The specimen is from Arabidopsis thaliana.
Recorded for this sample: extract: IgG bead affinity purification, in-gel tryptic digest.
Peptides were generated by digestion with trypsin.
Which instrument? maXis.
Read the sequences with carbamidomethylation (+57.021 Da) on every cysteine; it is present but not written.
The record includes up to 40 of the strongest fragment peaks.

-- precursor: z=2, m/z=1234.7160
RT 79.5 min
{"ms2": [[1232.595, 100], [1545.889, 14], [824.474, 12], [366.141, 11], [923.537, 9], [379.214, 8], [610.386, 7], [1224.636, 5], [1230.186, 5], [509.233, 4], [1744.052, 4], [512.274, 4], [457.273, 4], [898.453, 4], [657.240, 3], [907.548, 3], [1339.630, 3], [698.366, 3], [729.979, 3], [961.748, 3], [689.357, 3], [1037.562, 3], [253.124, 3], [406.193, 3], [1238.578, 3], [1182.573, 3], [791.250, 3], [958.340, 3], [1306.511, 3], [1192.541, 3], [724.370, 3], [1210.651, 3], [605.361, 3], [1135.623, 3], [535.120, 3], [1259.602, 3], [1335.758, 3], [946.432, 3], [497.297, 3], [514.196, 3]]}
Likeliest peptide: [+42.0106]-DLLLLDVVPLSLGIETLGAVFTK
Confidence: 35%
Peak assignments: [(497.297, "b4"), (610.386, "b5"), (824.474, "b7"), (923.537, "b8"), (1135.623, "y11"), (1335.758, "y13"), (1545.889, "y15"), (1744.052, "y17")]